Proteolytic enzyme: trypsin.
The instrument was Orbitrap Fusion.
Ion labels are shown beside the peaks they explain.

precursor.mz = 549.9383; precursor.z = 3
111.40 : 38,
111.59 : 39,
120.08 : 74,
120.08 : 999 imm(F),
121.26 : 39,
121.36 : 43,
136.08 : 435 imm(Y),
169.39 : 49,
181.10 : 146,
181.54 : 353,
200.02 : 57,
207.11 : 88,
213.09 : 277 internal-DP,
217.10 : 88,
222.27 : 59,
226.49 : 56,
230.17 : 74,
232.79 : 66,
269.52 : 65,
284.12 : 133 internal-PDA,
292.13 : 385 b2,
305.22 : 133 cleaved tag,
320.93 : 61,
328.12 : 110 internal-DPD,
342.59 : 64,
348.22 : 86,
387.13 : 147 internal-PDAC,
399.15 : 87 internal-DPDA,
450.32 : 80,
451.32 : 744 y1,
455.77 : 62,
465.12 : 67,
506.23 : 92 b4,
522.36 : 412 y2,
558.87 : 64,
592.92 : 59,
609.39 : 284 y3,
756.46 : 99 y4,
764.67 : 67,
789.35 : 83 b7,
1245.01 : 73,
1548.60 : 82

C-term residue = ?
K, lysine.

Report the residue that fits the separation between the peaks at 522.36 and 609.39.
That is a gap of 87.03, so it matches serine (S) (residue mass 87.03).

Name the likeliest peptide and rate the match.
YQVDPDACFSAK(+304.21) (99%)